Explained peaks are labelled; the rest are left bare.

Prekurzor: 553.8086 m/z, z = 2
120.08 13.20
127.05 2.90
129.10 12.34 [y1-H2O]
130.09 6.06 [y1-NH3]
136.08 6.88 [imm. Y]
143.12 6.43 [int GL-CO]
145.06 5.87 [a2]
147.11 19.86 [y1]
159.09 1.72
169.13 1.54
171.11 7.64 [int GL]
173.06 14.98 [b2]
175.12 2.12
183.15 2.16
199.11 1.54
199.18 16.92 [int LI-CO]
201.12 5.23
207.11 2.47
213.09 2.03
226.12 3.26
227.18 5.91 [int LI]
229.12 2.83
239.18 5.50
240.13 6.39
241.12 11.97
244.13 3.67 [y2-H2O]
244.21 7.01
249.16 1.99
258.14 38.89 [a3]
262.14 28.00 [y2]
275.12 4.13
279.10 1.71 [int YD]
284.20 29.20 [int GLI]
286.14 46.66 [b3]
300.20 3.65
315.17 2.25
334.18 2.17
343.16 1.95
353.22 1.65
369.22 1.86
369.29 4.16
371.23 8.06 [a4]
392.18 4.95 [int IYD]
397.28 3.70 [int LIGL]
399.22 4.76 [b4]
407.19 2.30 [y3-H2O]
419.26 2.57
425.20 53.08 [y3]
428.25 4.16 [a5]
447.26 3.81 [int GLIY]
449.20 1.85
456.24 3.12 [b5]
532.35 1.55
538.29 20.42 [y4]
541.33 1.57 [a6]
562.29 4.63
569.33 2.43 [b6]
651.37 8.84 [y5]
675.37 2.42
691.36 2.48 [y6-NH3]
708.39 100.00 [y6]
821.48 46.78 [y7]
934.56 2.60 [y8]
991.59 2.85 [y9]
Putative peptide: N[+0.9840]GLIGLIYDK, firm
Mass error: +0.7 ppm; Bond coverage: 9 of 9; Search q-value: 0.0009; From protein: ATP-binding cassette, putative (EHI_095820, C4M3D9); Protein positions: 187-196; Organism: Entamoeba histolytica; Observed mass: 1105.603 Da

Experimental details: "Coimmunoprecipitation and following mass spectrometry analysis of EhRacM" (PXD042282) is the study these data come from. Source organism: Entamoeba histolytica HM-1:IMSS. Experimental condition: strain: HM-1:IMSS; material: trophozoites; genotype: empty vector (pEhEx-HA mock); treatment: DSP crosslinking; medium: BIS medium; extract: anti-HA co-immunoprecipitation eluate. The digest was prepared with trypsin. What were the spectra measured on? Orbitrap Fusion Lumos.